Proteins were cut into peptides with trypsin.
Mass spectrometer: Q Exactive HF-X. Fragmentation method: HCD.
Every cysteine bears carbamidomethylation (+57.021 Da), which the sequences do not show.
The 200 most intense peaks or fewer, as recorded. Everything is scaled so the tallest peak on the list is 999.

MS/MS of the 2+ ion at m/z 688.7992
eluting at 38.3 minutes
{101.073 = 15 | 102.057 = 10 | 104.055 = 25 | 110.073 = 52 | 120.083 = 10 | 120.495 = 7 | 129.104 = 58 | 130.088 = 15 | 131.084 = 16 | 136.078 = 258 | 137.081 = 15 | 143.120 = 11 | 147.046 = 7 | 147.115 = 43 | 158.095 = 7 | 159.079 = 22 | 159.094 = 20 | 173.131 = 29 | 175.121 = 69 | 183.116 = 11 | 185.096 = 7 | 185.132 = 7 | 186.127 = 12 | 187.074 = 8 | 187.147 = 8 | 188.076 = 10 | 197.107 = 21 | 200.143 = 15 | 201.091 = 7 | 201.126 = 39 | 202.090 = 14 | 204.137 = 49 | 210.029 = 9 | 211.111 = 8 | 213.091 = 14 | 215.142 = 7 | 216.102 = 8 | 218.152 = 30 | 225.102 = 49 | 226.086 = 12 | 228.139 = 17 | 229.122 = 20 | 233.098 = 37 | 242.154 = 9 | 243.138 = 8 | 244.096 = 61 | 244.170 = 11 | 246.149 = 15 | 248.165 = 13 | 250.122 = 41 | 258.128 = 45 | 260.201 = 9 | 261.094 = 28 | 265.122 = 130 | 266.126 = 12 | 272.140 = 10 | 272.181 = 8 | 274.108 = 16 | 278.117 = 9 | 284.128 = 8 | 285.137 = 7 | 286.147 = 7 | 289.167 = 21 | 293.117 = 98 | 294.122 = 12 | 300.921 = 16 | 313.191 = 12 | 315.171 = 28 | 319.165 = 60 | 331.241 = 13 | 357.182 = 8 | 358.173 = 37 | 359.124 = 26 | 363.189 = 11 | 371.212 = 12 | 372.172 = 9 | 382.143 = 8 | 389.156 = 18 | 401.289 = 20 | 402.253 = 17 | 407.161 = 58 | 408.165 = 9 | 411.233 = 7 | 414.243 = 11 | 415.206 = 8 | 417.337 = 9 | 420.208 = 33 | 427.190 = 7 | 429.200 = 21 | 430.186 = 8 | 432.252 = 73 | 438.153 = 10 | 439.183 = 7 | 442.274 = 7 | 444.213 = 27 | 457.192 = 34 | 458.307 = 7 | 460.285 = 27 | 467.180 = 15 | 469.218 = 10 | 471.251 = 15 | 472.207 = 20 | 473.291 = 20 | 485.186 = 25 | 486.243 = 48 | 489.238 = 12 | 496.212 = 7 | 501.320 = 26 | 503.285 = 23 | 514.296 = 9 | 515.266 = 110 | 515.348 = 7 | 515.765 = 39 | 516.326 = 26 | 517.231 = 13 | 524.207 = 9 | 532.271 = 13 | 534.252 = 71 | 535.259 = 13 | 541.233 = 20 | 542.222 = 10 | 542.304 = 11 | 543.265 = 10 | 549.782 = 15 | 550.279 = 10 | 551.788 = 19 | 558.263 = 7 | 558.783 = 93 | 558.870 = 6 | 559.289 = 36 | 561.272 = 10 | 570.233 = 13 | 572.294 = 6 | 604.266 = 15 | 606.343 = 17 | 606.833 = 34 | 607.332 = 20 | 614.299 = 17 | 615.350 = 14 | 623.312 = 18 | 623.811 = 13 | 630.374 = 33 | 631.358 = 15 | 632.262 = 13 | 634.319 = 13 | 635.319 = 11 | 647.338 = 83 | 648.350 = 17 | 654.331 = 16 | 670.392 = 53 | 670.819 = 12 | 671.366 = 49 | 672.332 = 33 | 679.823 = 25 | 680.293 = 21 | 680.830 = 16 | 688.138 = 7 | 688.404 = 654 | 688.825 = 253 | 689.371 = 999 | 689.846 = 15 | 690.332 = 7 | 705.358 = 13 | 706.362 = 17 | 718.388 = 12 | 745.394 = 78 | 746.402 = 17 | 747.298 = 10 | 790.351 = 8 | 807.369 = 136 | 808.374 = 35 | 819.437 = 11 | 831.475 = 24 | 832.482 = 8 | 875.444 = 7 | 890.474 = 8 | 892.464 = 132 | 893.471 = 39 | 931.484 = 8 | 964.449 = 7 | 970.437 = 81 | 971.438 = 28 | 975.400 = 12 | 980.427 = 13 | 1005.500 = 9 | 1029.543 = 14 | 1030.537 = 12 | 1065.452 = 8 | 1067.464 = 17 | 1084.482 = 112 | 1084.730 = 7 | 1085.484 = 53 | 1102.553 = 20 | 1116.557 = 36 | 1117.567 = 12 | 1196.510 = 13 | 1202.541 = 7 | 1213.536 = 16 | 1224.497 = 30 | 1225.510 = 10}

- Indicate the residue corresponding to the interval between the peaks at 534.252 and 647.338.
  Spacing 113.086 -> leucine or isoleucine (L/I), residue mass 113.084.

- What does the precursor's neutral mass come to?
  It is 1375.584 Da, since (m/z − 1.00728) × 2 gives that value.

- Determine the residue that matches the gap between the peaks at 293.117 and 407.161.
  Gap 114.044: asparagine (N), residue mass 114.043.

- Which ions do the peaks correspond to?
  imm(Y) 136.078
y7 807.369
a2 265.122
y9 1084.482
b2 293.117
y6 647.338
y8 970.437
y5 534.252
y1 175.121
b3 407.161
y9 isotope 1085.484
y7 isotope 808.374
y4 420.208
y8 isotope 971.438
imm(M) 104.055
y10 1213.536
imm(Y) isotope 137.081
b4 570.233
y5-NH3 517.231
y5 isotope 535.259
b2 isotope 294.122
a2 isotope 266.126
y3 363.189
imm(E) 102.057
int. NYC 438.153
b3 isotope 408.165
y7-NH3 790.351
y1-NH3 158.095

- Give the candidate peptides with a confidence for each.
  YENYCLNGGMR
Reliability: 99%
Further peaks fit a co-eluting peptide: MESHFDEVINR (2+, m/z 688.83): b2 261.094, y2 289.167, y3 402.253, b4 485.186, y4 501.320, b5 632.262, y6 745.394, y7 892.464, b8 975.400, y9 1116.557